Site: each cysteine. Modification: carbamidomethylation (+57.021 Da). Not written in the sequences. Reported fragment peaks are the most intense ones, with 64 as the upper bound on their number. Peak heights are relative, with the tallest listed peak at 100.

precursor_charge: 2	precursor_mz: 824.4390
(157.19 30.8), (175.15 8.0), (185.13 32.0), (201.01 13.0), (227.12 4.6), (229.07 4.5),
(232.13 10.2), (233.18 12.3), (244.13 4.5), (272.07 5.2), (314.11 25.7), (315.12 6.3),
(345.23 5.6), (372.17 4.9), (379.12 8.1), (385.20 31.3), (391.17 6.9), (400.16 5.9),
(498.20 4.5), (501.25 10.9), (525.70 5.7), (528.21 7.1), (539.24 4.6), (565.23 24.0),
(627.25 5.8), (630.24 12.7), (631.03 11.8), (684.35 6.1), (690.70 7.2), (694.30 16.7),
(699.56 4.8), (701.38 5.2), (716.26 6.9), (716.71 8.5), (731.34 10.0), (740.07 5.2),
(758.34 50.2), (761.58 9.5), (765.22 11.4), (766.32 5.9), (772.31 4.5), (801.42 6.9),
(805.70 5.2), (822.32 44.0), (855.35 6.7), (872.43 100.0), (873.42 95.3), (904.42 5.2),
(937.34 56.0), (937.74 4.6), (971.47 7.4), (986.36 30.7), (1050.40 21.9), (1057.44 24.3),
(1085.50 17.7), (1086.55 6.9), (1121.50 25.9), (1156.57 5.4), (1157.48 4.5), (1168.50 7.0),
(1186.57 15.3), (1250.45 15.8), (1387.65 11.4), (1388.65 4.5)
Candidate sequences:
  LFSGSANVPLSTEVAR 99%
Modifications: none; Chemical formula: C72H118N20O24; Precursor mass error: +0.4 ppm; Matched intensity: 31%; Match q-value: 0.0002; Protein: Ribose-phosphate pyrophosphokinase (prs, Q118N3); Position in protein: 24-39; Protein's organism: Trichodesmium erythraeum; Neutral mass: 1646.863 Da; Stretches of unproven order: L1-F2, S3-A6, P9-L10, S11-E13, V14-A15
Peak identities: y1-H2O+ at 157.19; y1+ at 175.15; y2-NH3+ at 229.07; a2+ at 233.18; y3+ at 345.23; y14++ at 694.30; b8-H2O+ or y7-NH3+ at 758.34; y8+ at 872.43; y9+ at 971.47; b10+ at 986.36; y10+ at 1085.50; y10+ iso1 at 1086.55; y14+ at 1387.65; y14+ iso1 at 1388.65

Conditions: The material is from Trichodesmium erythraeum IMS101. Experimental condition: strain: IMS101. Proteolysis was carried out with trypsin. Mass spectrometer: Orbitrap Fusion. Fragments were measured at unit resolution, so match them within 0.5 m/z.